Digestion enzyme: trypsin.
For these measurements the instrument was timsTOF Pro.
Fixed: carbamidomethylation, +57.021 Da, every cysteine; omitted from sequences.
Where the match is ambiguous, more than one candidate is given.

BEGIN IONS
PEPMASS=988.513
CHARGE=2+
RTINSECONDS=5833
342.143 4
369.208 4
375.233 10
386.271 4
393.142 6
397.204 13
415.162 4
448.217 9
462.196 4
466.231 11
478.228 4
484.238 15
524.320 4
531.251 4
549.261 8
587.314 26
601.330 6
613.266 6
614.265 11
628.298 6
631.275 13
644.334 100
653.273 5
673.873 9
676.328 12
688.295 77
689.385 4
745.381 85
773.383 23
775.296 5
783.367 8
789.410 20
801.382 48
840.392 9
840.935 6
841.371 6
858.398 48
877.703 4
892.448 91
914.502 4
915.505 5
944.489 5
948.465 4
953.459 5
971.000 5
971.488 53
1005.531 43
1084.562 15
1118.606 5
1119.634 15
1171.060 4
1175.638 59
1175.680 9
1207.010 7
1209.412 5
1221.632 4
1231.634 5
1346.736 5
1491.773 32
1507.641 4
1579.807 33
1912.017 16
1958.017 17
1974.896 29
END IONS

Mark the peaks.
375.23 y3
393.14 int(TSM(ox)G)
397.20 b4
466.23 b5-H2O
484.24 b5
587.31 y5
613.27 b6-H2O
631.28 b6
644.33 y6
688.30 b7
745.38 y7
773.38 a8
783.37 b8-H2O
801.38 b8
840.39 b9-H2O
840.94 y16^2+
841.37 b9-NH3
858.40 b9
892.45 y8
971.49 b10
1005.53 y9
1084.56 b11
1118.61 y10
1175.64 y11
1231.63 b12
1579.81 y15

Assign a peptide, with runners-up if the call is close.
(pyro)-QALTSM(ox)GLGLLFTGPDLSR 99%